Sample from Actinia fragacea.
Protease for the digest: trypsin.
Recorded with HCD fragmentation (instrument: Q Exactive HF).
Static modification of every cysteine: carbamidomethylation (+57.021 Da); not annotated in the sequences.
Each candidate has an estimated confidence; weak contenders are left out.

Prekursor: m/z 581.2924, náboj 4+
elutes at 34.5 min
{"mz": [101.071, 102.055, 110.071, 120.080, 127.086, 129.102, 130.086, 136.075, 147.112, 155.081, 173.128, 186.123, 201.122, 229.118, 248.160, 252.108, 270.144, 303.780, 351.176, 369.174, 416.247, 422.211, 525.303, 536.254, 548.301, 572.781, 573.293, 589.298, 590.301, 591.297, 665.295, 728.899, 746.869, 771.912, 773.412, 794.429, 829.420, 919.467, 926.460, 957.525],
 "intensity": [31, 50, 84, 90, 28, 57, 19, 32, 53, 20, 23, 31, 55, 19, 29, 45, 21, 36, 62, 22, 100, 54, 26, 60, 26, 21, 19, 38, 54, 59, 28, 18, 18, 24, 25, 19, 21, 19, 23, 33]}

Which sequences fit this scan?
HNVANEDSFTLHTVNVQPATK
How sure: 0.99

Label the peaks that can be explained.
101.071 -> Q immonium | 102.055 -> E immonium | 110.071 -> H immonium | 120.080 -> F immonium | 129.102 -> y1-H2O | 130.086 -> y1-NH3 | 147.112 -> y1 | 173.128 -> int TV-CO | 201.122 -> int TV | 248.160 -> y2 | 252.108 -> b2 | 270.144 -> int PAT | 351.176 -> b3 | 416.247 -> y4 | 422.211 -> b4 | 536.254 -> b5 | 665.295 -> b6 | 771.912 -> y14^2+ | 829.420 -> y15^2+ | 957.525 -> y9

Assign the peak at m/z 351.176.
m/z 351.176 is identified as b3, representing the first 3 residues (HNV), charge 1+.

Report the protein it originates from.
Uncharacterized protein LOC116298962 (LOC116298962, A0A6P8I4C0, Actinia tenebrosa), residues 192 to 212.

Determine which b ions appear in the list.
b2, b3, b4, b5 and b6.

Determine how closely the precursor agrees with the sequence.
Calculated m/z: 581.2923; error: +0.2 ppm.